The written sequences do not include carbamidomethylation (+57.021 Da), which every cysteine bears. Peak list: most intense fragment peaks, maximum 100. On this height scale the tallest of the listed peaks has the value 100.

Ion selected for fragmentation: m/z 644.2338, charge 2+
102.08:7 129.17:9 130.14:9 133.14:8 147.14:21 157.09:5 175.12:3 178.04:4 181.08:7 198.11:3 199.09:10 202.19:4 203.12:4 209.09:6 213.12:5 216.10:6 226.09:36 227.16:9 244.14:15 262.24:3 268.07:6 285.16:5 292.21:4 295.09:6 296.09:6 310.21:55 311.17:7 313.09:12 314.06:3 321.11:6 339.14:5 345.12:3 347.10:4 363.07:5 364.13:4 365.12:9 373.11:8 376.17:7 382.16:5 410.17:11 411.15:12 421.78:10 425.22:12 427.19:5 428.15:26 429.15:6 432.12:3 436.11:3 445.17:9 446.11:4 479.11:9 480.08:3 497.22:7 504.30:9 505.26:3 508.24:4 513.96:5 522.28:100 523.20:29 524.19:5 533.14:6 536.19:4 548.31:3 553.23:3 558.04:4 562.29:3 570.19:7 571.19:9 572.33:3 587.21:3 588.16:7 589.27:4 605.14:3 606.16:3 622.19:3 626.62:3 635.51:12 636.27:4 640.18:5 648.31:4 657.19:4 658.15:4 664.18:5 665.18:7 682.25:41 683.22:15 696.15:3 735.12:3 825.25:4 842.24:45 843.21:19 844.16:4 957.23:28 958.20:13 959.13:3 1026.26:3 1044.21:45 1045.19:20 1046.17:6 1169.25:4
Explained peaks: 147.14 [y1 +K] | 310.21 [y2 +Y] | 425.22 [y3 +D] | 522.28 [y4 +P] | 682.25 [y5 +C] | 842.24 [y6 +C] | 421.78 [y6 2+] | 957.23 [y7 +D] | 479.11 [y7 2+] | 1044.21 [y8 +S] | 244.14 [b2 +EN] | 606.16 [b5 +SDC] | 129.17 [y1-H2O] | 292.21 [y2-H2O] | 504.30 [y4-H2O] | 226.09 [b2-H2O] | 313.09 [b3-H2O] | 428.15 [b4-H2O] | 588.16 [b5-H2O] | 102.08 [a1] | 216.10 [a2] | 635.51 [precursor-H2O 2+] | 523.20 [y4 13C] | 683.22 [y5 13C] | 843.21 [y6 13C] | 958.20 [y7 13C] | 1045.19 [y8 13C]
Best candidate: ENSDCCPDYK 0.99
Chemical formula: C50H74N14O22S2
Calculated mass: 1286.4544 Da
Bond coverage: 8 of 9
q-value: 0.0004
Protein: Tubulointerstitial nephritis antigen (TINAG, Q9UJW2)
Location: 90-99
Neutral mass: 1286.453 Da

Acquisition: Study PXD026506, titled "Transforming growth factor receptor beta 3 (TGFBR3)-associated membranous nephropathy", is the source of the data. The sample derives from Homo sapiens. Experimental condition: extract: protein G immunoprecipitation of immune complexes. Cleavage enzyme: trypsin. The spectra were recorded on Orbitrap Fusion Lumos. Low-resolution MS/MS; allow 0.5 m/z on fragment masses.